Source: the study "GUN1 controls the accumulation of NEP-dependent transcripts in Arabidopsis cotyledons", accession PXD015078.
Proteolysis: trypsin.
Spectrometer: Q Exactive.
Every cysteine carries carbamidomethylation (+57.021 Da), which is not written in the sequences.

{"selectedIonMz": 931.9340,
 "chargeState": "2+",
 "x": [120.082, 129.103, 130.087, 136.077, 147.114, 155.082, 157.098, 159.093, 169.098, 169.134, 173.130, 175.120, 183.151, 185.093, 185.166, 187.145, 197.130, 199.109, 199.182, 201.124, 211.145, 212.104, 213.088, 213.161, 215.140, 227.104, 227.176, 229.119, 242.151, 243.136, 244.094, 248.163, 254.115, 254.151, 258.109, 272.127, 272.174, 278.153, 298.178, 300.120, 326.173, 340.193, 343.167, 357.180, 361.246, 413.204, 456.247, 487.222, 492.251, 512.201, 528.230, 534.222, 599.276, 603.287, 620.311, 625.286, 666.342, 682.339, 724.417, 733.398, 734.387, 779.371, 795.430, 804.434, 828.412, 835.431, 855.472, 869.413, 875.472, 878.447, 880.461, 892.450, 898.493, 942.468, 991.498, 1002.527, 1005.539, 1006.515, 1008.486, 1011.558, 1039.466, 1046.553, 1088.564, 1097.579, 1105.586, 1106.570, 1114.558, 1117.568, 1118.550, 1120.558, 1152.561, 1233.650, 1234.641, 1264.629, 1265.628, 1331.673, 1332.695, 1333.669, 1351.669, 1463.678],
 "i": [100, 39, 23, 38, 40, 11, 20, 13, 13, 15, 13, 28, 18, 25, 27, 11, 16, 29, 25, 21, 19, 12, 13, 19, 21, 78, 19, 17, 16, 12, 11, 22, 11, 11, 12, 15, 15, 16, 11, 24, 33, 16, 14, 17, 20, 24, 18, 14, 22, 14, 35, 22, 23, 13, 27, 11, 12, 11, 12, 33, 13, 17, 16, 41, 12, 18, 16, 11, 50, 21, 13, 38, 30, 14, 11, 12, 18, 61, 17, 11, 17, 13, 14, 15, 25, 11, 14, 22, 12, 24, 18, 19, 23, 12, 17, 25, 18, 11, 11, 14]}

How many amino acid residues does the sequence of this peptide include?
16 residues long.

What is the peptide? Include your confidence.
[Gln->pyro-Glu]-QSEPSSFDFMSYIITK
ID confidence: firm, 99%
Could also be: none close

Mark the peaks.
120.082 = immonium F | 147.114 = y1 | 129.103 = y1-H2O | 136.077 = immonium Y | 300.120 = a3 | 130.087 = y1-NH3 | 1117.568 = y9 | 248.163 = y2 | 361.246 = y3 | 1265.628 = y10 iso1 | 855.472 = y7 | 512.201 = b5 | 1002.527 = y8 | 724.417 = y6 | 1264.629 = y10 | 1333.669 = y11-H2O | 1351.669 = y11

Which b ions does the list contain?
b5.

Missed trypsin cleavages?
Missed cleavages: none.

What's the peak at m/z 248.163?
m/z 248.163 is identified as y2, representing the last 2 residues (TK), charge 1+.